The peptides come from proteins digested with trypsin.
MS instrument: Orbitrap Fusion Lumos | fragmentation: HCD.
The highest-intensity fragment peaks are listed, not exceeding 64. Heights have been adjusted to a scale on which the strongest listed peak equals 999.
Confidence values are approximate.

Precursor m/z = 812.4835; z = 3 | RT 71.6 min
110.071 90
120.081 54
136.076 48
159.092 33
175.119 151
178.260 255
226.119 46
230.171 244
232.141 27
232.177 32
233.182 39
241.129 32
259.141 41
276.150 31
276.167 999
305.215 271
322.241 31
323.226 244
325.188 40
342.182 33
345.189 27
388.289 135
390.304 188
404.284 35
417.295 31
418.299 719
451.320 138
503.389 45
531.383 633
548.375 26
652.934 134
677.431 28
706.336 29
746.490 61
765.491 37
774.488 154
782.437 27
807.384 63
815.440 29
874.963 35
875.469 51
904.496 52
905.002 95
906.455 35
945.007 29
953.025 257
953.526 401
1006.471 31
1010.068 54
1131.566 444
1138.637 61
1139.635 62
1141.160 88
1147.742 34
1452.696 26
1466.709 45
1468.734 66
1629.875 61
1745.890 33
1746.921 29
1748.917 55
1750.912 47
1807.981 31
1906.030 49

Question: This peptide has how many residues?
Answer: Number of residues: 16.

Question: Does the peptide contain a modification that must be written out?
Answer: Yes, it carries a TMTpro tag on the N-terminus and a TMTpro tag on K6.

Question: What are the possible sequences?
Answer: (tmtpro)-LLPPFK(tmtpro)PQVTSEVDTR
Probability correct: 90%

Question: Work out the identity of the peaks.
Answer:
- y(2), 276.17
- b(1), 418.30
- b(2), 531.38
- y(10), 1131.57
- y(14)++ isotope, 953.53
- tag ion, 305.22
- y(14)++, 953.03
- a(1), 390.30
- int PPFK(tmtpro), 774.49
- y(1), 175.12
- b(6)++, 652.93
- y(13)++ isotope, 905.00
- y(7), 807.38
- F immonium, 120.08
- y(13)++, 904.50
- int PQ, 226.12
- a(2), 503.39
- y(2)-NH3, 259.14
- int PQV, 325.19
- b(8)++, 765.49
- y(8), 906.46
- int PPF, 342.18
- y(13), 1807.98
- y(6), 706.34
- int PFK(tmtpro), 677.43
- y(11)++, 782.44

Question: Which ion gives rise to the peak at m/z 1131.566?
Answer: The ion at m/z 1131.566 is y(10), corresponding to the last 10 residues (PQVTSEVDTR), charge 1+.

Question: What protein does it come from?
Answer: RAC-beta serine/threonine-protein kinase (Akt2, Q60823), residues 422 to 437.